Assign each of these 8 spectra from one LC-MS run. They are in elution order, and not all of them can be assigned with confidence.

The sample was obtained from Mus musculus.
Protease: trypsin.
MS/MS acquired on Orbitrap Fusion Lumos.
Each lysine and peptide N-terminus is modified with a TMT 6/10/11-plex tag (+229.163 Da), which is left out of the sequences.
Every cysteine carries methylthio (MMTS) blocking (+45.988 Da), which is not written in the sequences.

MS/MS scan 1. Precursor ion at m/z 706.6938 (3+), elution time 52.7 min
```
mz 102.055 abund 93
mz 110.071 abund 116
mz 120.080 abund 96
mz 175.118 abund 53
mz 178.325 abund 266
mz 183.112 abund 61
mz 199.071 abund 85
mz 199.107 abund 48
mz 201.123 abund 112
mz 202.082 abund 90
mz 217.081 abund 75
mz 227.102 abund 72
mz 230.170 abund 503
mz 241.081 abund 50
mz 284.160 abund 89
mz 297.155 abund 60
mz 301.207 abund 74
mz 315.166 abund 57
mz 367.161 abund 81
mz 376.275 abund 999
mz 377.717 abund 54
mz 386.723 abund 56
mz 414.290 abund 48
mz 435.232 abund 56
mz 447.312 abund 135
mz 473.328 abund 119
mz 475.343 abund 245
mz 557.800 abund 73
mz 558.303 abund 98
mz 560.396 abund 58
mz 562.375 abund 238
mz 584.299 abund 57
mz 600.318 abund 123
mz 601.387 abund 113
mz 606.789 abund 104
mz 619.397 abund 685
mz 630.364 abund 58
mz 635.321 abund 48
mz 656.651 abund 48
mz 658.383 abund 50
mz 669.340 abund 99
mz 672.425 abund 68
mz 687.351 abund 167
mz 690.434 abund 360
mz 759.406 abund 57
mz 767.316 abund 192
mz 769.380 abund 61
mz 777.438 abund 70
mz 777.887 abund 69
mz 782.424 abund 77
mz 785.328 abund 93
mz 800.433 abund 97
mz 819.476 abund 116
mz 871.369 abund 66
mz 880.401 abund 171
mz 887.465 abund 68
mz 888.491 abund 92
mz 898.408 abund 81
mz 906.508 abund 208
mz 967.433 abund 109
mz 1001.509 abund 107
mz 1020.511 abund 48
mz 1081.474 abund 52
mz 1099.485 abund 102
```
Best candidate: TAS[Phospho]ESISNLSEAGSVK
Estimated confidence: likely
Also possible: T[Phospho]ASESISNLSEAGSVK (long shot)
Same sequence; the site is what is uncertain.
Measured neutral mass: 2117.060 Da
Explained peaks, assuming the first:
  376.28 y1
  619.40 y4
  230.17 tag ion
  690.43 y5
  475.34 y2
  562.38 y3
  906.51 y7
  767.32 b5-H2O
  880.40 b6-H2O
  687.35 b5-H3PO4
  600.32 b4-H3PO4
  819.48 y6
  601.39 y4-H2O
  201.12 internal SI
  967.43 b7-H2O
  1001.51 b8-H3PO4
  1099.49 b8
  800.43 b6-H3PO4
  785.33 b5
  102.06 immonium E
  888.49 y7-H2O
  202.08 internal SN
  199.07 internal ES-H2O
  898.41 b6
  217.08 internal ES
  672.43 y5-H2O
  887.47 b7-H3PO4
  183.11 internal SI-H2O
  297.16 internal ISN-H2O
  315.17 internal ISN
  1081.47 b8-H2O

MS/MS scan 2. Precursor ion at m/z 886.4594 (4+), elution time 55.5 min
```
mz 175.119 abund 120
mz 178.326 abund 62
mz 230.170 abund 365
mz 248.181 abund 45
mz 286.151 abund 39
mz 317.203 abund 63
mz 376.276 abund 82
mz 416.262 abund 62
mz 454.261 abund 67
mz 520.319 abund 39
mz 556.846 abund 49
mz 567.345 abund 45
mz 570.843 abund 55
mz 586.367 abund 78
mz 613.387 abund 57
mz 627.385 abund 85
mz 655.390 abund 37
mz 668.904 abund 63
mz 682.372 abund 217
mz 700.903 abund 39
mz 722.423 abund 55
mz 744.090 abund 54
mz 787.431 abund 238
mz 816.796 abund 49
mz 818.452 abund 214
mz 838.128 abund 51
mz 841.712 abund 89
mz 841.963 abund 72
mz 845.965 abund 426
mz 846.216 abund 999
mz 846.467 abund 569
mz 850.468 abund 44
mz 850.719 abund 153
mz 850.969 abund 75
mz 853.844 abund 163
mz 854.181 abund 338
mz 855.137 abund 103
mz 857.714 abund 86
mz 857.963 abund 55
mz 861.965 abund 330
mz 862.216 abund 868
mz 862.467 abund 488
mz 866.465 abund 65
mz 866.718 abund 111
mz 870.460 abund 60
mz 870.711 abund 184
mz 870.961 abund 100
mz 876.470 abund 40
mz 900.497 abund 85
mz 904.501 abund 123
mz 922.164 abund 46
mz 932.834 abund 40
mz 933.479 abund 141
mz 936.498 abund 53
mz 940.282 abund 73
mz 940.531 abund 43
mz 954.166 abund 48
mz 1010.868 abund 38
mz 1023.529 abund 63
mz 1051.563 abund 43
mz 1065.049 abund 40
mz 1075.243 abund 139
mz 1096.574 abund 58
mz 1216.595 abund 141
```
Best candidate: SHIDKTLM[Oxidation]LNEDKPADDYS[Phospho]AVLQR
Estimated confidence: near certain
Calculated mass: 3541.8096 Da
Error: -0.3 ppm
Intensity explained: 47%
Measured neutral mass: 3541.808 Da
Explained peaks:
  862.22 parent-H3PO4^4 isotope
  862.47 parent-H3PO4^4 2nd isotope
  230.17 tag ion
  861.97 parent-H3PO4^4
  787.43 y12-H3PO4^2
  682.37 b4
  818.45 y7-H3PO4
  870.71 parent-CH4SO^4 isotope
  1216.60 y11-H3PO4
  933.48 y8-H3PO4
  175.12 y1
  870.96 parent-CH4SO^4 2nd isotope
  627.39 b7^2
  586.37 y5
  454.26 b2
  317.20 b1
  416.26 y3
  870.46 parent-CH4SO^4
  570.84 b6^2
  936.50 b12^2
  838.13 b16^3
  567.35 b3
  876.47 b17^3
  520.32 b5^2
  700.90 b8^2
  286.15 y2-NH3
  655.39 y6-H3PO4

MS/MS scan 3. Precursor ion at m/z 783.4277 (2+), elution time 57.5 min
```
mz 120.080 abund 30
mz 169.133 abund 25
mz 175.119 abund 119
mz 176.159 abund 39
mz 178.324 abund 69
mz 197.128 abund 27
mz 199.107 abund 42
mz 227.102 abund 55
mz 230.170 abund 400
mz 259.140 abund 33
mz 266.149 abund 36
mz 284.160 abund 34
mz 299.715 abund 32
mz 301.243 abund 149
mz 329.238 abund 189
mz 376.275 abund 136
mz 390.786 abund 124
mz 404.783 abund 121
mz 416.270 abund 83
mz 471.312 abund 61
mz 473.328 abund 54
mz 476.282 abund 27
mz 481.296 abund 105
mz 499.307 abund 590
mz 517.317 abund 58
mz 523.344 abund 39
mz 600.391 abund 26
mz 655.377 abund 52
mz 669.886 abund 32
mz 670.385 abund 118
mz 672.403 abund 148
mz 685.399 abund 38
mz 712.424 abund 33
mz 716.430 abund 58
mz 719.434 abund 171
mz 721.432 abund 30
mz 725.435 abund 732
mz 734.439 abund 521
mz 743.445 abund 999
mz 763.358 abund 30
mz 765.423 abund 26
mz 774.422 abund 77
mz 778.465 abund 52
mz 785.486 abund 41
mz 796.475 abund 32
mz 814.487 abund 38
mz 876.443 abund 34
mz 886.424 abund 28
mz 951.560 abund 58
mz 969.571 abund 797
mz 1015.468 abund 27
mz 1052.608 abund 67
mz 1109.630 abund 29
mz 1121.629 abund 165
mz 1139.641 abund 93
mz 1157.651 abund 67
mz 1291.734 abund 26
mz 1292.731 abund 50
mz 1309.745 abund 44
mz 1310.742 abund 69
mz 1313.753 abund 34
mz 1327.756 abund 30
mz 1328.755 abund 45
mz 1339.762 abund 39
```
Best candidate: VST[Phospho]PSLPVSLTR
Estimated confidence: near certain
Calculated mass: 1564.8429 Da
Error: -1.3 ppm
Intensity explained: 48%
Measured neutral mass: 1564.841 Da
Explained peaks:
  969.57 y9
  499.31 b3-H3PO4
  734.44 parent-H3PO4^2
  230.17 tag ion
  329.24 b1
  301.24 a1
  672.40 y6
  175.12 y1
  1139.64 y11-H3PO4
  416.27 b2
  774.42 parent-H2O^2
  1052.61 y10-H3PO4
  951.56 y9-H2O
  655.38 y6-NH3
  785.49 y7
  266.15 internal PVS-H2O
  284.16 internal PVS
  876.44 b6-H2O
  259.14 y2-NH3
  796.48 b6-H3PO4
  763.36 b5-H2O
  476.28 y4
  197.13 internal PV
  169.13 internal PV-CO

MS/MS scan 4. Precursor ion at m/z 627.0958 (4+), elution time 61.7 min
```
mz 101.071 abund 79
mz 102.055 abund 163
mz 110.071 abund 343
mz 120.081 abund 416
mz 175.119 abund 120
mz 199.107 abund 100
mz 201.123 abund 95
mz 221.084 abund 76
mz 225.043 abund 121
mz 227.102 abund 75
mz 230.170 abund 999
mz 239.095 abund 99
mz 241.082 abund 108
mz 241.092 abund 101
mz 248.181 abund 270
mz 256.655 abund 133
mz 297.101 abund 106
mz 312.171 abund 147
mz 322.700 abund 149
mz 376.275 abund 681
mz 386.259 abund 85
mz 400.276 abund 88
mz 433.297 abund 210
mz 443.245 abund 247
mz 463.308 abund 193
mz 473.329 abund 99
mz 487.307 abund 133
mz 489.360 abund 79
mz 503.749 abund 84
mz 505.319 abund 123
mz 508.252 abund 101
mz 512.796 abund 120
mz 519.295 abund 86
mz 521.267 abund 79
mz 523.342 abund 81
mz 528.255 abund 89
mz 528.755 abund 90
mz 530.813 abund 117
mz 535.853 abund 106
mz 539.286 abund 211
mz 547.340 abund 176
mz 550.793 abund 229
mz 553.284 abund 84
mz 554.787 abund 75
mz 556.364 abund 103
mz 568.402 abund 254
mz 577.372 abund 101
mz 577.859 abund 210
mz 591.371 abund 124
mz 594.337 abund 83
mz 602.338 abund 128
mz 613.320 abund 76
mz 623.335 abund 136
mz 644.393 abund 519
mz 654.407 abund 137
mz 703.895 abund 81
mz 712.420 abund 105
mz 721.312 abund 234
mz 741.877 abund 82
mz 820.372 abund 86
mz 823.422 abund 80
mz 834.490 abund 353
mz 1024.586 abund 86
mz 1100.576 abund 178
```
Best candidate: SGS[Phospho]PTVPIKPPCIPNGK
Estimated confidence: very likely
Also possible: S[Phospho]GSPTVPIKPPCIPNGK (long shot)
Same sequence; the site is what is uncertain.
Calculated mass: 2504.3505 Da
Error: +1.4 ppm
Intensity explained: 42%
Measured neutral mass: 2504.354 Da
Explained peaks, assuming the first:
  230.17 tag ion
  376.28 y1
  644.39 y4
  834.49 y11^2
  568.40 internal PIK
  443.25 b3-H3PO4
  721.31 b5-H2O
  550.79 y8^2
  433.30 y2
  1100.58 y8
  547.34 y3
  322.70 y4^2
  654.41 b9-H3PO4^2
  820.37 b6-H2O

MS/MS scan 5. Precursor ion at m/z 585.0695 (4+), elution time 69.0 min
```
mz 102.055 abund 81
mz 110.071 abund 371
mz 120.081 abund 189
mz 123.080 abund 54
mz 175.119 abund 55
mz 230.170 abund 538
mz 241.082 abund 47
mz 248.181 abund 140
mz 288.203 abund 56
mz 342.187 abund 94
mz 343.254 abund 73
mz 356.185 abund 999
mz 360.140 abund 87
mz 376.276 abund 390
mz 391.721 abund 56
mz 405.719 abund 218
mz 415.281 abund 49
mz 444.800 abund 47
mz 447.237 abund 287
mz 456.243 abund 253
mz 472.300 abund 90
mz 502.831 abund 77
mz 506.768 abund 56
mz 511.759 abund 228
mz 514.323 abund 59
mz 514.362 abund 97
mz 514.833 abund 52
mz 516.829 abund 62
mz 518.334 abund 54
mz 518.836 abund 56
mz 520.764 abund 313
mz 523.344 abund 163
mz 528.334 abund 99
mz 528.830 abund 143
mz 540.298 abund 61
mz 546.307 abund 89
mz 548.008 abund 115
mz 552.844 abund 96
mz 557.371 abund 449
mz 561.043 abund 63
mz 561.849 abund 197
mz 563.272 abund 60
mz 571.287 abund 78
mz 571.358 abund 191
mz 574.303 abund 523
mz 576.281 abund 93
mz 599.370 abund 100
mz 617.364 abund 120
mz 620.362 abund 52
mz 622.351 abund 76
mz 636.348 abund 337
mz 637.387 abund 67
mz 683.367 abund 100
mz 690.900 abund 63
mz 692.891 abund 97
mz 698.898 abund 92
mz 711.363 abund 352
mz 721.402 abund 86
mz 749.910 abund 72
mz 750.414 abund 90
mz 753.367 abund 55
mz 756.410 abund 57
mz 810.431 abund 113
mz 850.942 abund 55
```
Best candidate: SKLTFSCLGGSDNFK
Estimated confidence: near certain
Calculated mass: 2336.2477 Da
Error: +0.5 ppm
Intensity explained: 27%
Measured neutral mass: 2336.249 Da
Explained peaks:
  230.17 tag ion
  376.28 y1
  636.35 b7^2
  561.85 b6^2
  120.08 immonium F
  523.34 y2
  692.89 b8^2
  552.84 b6-H2O^2
  750.41 b10^2 isotope
  721.40 b9^2
  749.91 b10^2
  637.39 y3
  518.84 b5^2 isotope
  850.94 b12^2
  518.33 b5^2
  620.36 y3-NH3
  444.80 b4^2

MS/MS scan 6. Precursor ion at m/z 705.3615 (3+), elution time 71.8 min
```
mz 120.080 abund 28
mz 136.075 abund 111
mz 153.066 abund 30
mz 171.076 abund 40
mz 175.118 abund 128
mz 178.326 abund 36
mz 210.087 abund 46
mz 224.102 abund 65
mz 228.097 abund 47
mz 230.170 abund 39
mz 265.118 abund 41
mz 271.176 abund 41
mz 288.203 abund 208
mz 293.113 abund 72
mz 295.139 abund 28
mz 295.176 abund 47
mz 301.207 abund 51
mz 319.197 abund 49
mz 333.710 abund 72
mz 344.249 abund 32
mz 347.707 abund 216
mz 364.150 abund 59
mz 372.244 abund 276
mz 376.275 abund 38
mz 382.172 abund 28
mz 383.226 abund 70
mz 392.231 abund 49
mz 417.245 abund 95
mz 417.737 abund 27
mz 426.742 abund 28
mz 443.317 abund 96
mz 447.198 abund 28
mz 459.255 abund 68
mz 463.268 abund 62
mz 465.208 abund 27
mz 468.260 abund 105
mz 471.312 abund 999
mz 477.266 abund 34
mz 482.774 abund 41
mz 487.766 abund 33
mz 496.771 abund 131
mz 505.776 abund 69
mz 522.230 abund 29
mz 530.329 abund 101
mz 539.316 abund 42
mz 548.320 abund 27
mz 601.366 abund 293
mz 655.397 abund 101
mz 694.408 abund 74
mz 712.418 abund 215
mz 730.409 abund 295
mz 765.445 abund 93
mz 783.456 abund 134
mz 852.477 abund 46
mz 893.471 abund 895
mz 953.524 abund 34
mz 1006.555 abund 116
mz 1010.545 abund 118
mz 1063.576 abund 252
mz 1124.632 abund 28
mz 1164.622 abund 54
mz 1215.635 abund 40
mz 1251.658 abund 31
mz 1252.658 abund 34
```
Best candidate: AAVPSGAS[Phospho]TGIYEALELR
Estimated confidence: very likely
Also possible: AAVPS[Phospho]GASTGIYEALELR (long shot)
Same sequence; the site is what is uncertain.
Calculated mass: 2113.0659 Da
Error: -1.5 ppm
Intensity explained: 74%
Measured neutral mass: 2113.063 Da
Explained peaks, assuming the first:
  471.31 b3
  893.47 y7
  730.41 y6
  601.37 y5
  372.24 b2
  1063.58 y9
  712.42 b6
  288.20 y2
  783.46 b7
  175.12 y1
  1010.55 b10-H3PO4
  1006.56 y8
  136.08 immonium Y
  655.40 b5
  530.33 y4
  443.32 a3
  417.25 y3
  765.45 b7-H2O
  694.41 b6-H2O
  293.11 internal YE
  364.15 internal YEA
  1164.62 y10
  301.21 b1
  852.48 b8-H3PO4
  265.12 internal YE-CO
  271.18 y2-NH3
  230.17 tag ion
  953.52 b9-H3PO4
  344.25 a2

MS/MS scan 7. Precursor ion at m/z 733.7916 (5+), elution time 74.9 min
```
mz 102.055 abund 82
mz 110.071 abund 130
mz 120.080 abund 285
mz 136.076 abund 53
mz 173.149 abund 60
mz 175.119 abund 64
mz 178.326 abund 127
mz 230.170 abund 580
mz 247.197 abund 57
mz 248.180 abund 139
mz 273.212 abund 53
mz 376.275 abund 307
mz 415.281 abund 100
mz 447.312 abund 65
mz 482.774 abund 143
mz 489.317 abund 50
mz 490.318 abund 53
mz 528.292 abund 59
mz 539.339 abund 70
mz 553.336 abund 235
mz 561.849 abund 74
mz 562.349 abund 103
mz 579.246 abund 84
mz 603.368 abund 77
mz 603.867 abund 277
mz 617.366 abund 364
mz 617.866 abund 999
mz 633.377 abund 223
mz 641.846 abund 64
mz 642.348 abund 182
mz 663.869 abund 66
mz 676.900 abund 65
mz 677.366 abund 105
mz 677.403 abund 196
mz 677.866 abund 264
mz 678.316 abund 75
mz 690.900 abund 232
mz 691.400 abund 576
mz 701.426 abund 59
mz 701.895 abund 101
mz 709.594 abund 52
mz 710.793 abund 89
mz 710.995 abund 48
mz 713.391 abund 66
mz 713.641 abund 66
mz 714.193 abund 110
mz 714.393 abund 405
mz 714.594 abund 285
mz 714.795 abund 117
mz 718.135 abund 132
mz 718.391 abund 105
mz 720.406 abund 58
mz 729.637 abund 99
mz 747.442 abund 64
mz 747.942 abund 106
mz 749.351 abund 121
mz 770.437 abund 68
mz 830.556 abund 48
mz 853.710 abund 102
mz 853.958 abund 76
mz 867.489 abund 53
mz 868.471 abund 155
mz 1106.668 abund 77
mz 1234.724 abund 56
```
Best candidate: ACEVALEEIKVETEKQS[Phospho]PPHGEAK
Estimated confidence: likely
Also possible: ACEVALEEIKVET[Phospho]EKQSPPHGEAK (long shot)
Same sequence; the site is what is uncertain.
Measured neutral mass: 3663.922 Da
Explained peaks, assuming the first:
  230.17 tag ion
  714.39 parent-H3PO4^5 isotope
  376.28 y1
  714.59 parent-H3PO4^5 2nd isotope
  633.38 y4
  482.77 y7^2
  110.07 immonium H
  749.35 b5
  714.80 parent-H3PO4^5 3rd isotope
  714.19 parent-H3PO4^5
  579.25 b3
  102.06 immonium E
  678.32 b4
  770.44 y5
  447.31 y2
  273.21 a1
  867.49 y6

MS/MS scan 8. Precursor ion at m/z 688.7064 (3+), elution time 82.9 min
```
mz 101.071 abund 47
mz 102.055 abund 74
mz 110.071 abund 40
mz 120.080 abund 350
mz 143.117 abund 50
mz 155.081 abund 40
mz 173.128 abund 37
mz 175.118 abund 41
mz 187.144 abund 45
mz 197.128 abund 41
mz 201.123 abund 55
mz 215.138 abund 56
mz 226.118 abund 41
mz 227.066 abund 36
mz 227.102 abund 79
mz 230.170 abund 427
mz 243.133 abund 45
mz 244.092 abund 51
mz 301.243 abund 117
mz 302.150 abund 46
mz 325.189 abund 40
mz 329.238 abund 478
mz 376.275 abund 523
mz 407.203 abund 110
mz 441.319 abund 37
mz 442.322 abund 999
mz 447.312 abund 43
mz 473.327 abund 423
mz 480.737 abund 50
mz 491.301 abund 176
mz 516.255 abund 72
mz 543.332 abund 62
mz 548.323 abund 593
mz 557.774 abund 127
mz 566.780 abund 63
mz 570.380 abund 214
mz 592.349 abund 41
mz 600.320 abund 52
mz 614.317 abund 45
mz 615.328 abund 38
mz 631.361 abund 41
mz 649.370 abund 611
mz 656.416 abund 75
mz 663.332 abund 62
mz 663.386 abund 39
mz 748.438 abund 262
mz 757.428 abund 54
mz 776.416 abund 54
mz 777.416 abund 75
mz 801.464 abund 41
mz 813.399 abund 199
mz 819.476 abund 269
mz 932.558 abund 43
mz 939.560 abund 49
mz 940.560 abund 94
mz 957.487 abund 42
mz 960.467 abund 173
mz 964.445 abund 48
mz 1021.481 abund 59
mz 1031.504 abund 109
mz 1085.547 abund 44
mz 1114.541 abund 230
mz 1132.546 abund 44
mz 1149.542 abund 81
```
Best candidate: VIQY[Phospho]FATIAVTGDK
Estimated confidence: very likely
Calculated mass: 2063.1110 Da
Error: -6.6 ppm
Intensity explained: 65%
Measured neutral mass: 2063.097 Da
Explained peaks:
  442.32 b2
  649.37 y4
  548.32 y3
  376.28 y1
  329.24 b1
  230.17 tag ion
  120.08 immonium F
  819.48 y6
  748.44 y5
  1114.54 b7-H2O
  570.38 b3
  491.30 y2
  301.24 a1
  215.14 internal TI
  201.12 internal VT
  101.07 immonium Q
  187.14 internal TI-CO
  932.56 y7
  801.46 y6-H2O
  197.13 internal TI-H2O
  631.36 y4-H2O
  325.19 y4^2
  173.13 internal VT-CO